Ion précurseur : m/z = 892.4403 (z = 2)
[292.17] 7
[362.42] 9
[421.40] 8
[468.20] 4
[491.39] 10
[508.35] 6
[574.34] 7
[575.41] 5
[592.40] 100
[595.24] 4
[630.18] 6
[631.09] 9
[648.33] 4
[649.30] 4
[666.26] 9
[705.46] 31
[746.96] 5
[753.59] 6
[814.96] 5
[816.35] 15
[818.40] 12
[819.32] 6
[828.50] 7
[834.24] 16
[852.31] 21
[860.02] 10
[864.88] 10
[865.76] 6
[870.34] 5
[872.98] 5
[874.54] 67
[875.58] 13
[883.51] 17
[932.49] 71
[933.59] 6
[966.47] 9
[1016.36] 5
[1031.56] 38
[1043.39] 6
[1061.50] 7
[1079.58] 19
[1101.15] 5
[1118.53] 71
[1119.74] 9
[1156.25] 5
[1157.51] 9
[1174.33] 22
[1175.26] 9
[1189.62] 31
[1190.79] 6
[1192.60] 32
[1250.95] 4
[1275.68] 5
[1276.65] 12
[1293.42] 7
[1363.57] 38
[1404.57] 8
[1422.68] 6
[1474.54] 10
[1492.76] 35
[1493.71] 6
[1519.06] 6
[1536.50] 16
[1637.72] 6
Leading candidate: YQESSASVNLITENTK
Confidence: 99%
Mods: none
Chemical formula: C75H122N20O30
Calculated monoisotopic mass: 1782.8636 Da
Mass error: +1.4 ppm
Share of listed intensity explained: 68%
Cleavages seen: 13 of 15
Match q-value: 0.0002
Precursor neutral mass: 1782.866 Da
Fragment annotation: 491.39 is y4; 592.40 is y5; 705.46 is y6; 818.40 is y7; 932.49 is y8; 1031.56 is y9; 1118.53 is y10; 1189.62 is y11; 1276.65 is y12; 1363.57 is y13; 1492.76 is y14; 746.96 is y14²⁺; 292.17 is b2; 595.24 is b5; 666.26 is b6; 852.31 is b8; 966.47 is b9; 1079.58 is b10; 1192.60 is b11; 1422.68 is b13; 1637.72 is b15; 574.34 is y5-H2O; 648.33 is b6-H2O; 649.30 is b6-NH3; 834.24 is b8-H2O; 1061.50 is b10-H2O; 1275.68 is b12-H2O; 1404.57 is b13-H2O; 883.51 is precursor-H2O²⁺; 819.32 is y7 iso1; 933.59 is y8 iso1; 1190.79 is y11 iso1; 1493.71 is y14 iso1

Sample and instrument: Species in the dataset: Bathymodiolus thermophilus and Bathymodiolus azoricus. Experimental condition: material: gill tissue. Digestion: trypsin. Low-resolution MS/MS; allow 0.5 m/z on fragment masses.